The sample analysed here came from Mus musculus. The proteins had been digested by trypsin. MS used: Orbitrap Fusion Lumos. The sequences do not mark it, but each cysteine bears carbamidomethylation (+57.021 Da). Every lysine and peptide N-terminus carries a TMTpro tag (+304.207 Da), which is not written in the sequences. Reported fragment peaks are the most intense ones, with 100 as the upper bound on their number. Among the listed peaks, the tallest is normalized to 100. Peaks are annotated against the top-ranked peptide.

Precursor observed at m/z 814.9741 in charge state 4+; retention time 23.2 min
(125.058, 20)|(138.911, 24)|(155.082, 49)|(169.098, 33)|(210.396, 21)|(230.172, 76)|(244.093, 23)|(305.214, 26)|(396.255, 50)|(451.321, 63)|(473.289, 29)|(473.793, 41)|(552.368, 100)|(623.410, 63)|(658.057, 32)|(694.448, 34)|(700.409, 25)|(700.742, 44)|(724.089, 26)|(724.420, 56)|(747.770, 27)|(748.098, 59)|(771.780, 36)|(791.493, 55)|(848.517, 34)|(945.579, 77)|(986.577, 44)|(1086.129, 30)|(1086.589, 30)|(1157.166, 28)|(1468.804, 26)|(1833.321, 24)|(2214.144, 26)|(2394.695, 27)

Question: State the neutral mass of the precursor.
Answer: Take the m/z, subtract 1.00728, multiply what remains by 4, and you get 3255.867 Da.

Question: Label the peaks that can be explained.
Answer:
mz,ion
451.321,y1
552.368,y2
623.410,y3
694.448,y4
791.493,y5
396.255,y5²⁺
848.517,y6
945.579,y7
473.289,y7²⁺
700.409,b10³⁺
724.089,b11³⁺
747.770,b12³⁺
155.082,internal PG
169.098,internal AP
700.742,b10³⁺+i
724.420,b11³⁺+i
748.098,b12³⁺+i

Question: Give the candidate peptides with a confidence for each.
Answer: {"KDTQAEKQEQAAAPGPAATK": "secure"}

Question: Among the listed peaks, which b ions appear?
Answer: b10, b11 and b12.